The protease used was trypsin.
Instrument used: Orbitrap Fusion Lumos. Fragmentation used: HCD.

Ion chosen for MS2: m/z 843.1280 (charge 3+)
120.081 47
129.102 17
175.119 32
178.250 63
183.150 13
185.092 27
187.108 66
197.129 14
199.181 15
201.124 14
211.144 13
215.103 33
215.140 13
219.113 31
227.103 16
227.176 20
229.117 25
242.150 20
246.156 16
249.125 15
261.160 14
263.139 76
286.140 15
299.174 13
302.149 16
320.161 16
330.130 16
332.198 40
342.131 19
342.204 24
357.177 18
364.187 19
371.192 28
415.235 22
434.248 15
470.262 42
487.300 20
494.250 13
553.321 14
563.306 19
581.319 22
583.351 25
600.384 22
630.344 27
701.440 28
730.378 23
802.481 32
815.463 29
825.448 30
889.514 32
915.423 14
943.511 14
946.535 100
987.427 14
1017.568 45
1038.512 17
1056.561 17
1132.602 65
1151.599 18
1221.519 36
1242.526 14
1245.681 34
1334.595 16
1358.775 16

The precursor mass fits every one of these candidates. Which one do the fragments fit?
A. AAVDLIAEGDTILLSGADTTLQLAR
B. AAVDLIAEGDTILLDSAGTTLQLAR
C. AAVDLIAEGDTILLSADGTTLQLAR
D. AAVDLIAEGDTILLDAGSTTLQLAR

The answer is D, AAVDLIAEGDTILLDAGSTTLQLAR.

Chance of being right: 99%
Annotation:
  175.119 y1
  246.156 y2
  487.300 y4
  600.384 y5
  701.440 y6
  802.481 y7
  889.514 y8
  946.535 y9
  1017.568 y10
  1132.602 y11
  1245.681 y12
  1358.775 y13
  242.150 b3
  357.177 b4
  470.262 b5
  583.351 b6
  1038.512 b11-18
  1151.599 b12-18
  286.140 internal AVD
  342.204 internal DLI
  371.192 internal IAEG